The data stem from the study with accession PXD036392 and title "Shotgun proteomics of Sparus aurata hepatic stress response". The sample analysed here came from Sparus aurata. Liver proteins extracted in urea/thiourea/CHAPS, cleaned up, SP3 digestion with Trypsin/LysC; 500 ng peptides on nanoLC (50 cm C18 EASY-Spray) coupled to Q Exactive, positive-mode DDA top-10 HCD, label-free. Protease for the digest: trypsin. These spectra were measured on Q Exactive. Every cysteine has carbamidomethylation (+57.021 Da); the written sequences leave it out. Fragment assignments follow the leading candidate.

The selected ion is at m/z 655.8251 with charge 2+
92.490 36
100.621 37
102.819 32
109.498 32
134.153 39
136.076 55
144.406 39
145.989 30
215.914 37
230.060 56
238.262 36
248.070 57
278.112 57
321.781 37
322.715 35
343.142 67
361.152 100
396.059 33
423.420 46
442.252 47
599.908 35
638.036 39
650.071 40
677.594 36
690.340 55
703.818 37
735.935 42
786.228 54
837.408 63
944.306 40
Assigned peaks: 361.152 (b3), 343.142 (b3-H2O), 837.408 (y7), 248.070 (b2), 230.060 (b2-H2O), 690.340 (y6)
Peptide call: CSLIFANQTEK, probability 0.90
Mods: only the fixed ones
Molecular formula: C56H91N15O19S
Error: +1.5 ppm
Backbone bonds with an ion: 4 of 10
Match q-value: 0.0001
Source protein: NADH-cytochrome b5 reductase (LOC115585987, A0A671VNW4)
Position in protein: 214-224